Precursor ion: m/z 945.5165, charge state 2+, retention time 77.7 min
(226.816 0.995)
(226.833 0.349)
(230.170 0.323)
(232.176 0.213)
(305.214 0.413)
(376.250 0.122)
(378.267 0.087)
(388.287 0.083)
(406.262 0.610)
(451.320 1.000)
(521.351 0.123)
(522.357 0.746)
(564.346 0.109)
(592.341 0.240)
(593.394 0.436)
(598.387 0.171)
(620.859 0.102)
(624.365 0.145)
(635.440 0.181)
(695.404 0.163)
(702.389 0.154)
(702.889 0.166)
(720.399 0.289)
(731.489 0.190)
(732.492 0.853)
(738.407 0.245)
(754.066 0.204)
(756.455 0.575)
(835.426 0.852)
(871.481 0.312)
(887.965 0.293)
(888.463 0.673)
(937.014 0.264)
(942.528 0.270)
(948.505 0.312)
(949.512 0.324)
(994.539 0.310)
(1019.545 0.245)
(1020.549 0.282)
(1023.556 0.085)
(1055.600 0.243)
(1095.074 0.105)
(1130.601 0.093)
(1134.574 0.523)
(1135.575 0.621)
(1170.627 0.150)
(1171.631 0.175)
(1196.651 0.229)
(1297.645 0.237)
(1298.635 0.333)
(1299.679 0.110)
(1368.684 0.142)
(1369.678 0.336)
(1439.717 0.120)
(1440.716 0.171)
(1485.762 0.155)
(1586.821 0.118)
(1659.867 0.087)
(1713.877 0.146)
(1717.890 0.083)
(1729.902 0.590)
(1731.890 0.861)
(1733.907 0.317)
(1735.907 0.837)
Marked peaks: [(451.320, "y1"), (835.426, "b4"), (522.357, "y2"), (1135.575, "b7+i"), (406.262, "b1"), (756.455, "y4"), (1134.574, "b7"), (593.394, "y3"), (305.214, "intact tag"), (949.512, "b5+i"), (871.481, "y5"), (948.505, "b5"), (720.399, "b3"), (1020.549, "b6+i"), (942.528, "y6"), (1019.545, "b6"), (1055.600, "y7"), (592.341, "b2"), (1297.645, "b8"), (1171.631, "y8+i"), (1440.716, "b10+i"), (702.389, "b3-H2O"), (1170.627, "y8"), (1368.684, "b9"), (1439.717, "b10"), (564.346, "a2"), (378.267, "a1")]
Plausible peptides:
* (tmtpro)-TWQDLADYAAK(tmtpro) (firm)
PTMs: a TMTpro tag on the N-terminus and a TMTpro tag on K11
Calculated mass: 1889.0180 Da
Matched intensity: 48%
Bond coverage: 10 of 10
Order not fixed by the main ion series: none

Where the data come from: Proteins were subjected to digestion with trypsin. The measurements were made on Orbitrap Fusion Lumos.